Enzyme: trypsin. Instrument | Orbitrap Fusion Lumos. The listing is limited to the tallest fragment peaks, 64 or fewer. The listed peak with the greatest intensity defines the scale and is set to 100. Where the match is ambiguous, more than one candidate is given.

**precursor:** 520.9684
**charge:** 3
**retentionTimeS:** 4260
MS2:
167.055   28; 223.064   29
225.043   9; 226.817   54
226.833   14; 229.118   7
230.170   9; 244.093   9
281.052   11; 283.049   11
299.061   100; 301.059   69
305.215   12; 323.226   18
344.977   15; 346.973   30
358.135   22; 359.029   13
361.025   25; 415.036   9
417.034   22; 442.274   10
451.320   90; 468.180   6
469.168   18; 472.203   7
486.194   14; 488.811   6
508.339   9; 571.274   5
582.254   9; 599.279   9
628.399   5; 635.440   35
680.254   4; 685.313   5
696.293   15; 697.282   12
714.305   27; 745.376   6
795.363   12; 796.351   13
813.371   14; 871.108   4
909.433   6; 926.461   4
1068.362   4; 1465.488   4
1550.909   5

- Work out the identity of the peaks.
  - 451.320: y1 +K[TMTpro]
- 635.440: y3 +LA
- 358.135: b3 +QND
- 486.194: b4 +Q
- 599.279: b5 +I
- 714.305: b6 +D
- 813.371: b7 +V
- 926.461: b8 +L
- 468.180: b4-H2O
- 469.168: b4-NH3
- 582.254: b5-NH3
- 696.293: b6-H2O
- 697.282: b6-NH3
- 795.363: b7-H2O
- 796.351: b7-NH3
- 909.433: b8-NH3
- 472.203: int(DQID)
- 305.215: tag ion

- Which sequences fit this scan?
  QNDQIDVLLAK[TMTpro], probability 99%

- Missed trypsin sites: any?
  Count: 0.

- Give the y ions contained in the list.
  y1 and y3.

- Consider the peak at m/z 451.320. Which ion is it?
  m/z 451.320: y1, the last residue (K), charge 1+.

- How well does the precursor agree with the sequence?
  Theoretical m/z = 520.9687, thus error = -0.6 ppm.